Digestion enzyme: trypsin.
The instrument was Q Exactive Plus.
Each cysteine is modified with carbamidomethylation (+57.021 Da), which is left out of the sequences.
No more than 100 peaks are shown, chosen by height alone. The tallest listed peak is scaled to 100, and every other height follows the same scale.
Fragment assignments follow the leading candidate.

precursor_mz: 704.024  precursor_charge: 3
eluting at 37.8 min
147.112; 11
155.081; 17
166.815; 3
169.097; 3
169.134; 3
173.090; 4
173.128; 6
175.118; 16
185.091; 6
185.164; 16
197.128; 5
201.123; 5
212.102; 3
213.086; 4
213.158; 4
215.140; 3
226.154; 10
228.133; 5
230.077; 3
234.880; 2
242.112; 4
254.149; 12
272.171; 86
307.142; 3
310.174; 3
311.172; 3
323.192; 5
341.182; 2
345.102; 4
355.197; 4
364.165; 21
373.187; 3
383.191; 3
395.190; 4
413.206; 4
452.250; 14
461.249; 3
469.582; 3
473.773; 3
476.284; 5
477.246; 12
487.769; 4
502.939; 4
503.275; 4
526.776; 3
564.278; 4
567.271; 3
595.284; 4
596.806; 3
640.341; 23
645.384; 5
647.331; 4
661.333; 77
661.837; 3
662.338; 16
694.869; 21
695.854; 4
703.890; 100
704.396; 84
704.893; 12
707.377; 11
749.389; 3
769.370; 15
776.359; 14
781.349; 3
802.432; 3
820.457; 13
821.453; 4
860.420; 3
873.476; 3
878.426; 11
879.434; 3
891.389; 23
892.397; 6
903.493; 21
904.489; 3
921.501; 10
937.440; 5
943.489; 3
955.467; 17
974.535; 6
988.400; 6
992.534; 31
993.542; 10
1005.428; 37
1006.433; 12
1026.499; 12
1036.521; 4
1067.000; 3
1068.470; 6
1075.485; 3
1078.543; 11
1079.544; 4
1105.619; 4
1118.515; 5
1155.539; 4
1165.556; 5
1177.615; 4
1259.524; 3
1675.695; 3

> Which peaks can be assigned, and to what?
| m/z | ion |
|---|---|
| 147.112 | y1 +K |
| 307.142 | y2 +C |
| 364.165 | y3 +G |
| 477.246 | y4 +L |
| 564.278 | y5 +S |
| 661.333 | y6 +P |
| 776.359 | y7 +D |
| 891.389 | y8 +D |
| 1005.428 | y9 +N |
| 1118.515 | y10 +I |
| 595.284 | y11++ +A |
| 476.284 | b4 |
| 707.377 | b7 +SSG |
| 820.457 | b8 +L |
| 921.501 | b9 +T |
| 461.249 | b9++ |
| 992.534 | b10 +A |
| 1105.619 | b11 +I |
| 988.400 | y9-NH3 |
| 802.432 | b8-H2O |
| 903.493 | b9-H2O |
| 452.250 | b9-H2O++ |
| 974.535 | b10-H2O |
| 487.769 | b10-H2O++ |
| 173.090 | int(TA) |
| 173.128 | int(SL-CO) |
| 185.091 | int(PS) |
| 197.128 | int(LT-H2O) |
| 201.123 | int(SL) |
| 213.086 | int(DP) |
| 215.140 | int(LT) |
| 228.133 | int(IN) |
| 230.077 | int(ND) |
| 345.102 | int(NDD) |
| 355.197 | int(PSLG) |
| 662.338 | y6 isotope |
| 821.453 | b8 isotope |
| 892.397 | y8 isotope |
| 904.489 | b9-H2O isotope |
| 993.542 | b10 isotope |
| 1006.433 | y9 isotope |

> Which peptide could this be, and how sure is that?
* KLYASSGLTAINDDPSLGCK 0.99
Likely also present: GPVEAWEPGVDPR (2+), giving b2 155.081, y1 175.118, b3 254.149, y2 272.171, b4 383.191, y6 640.341, y8 955.467, y9 1026.499, y10 1155.539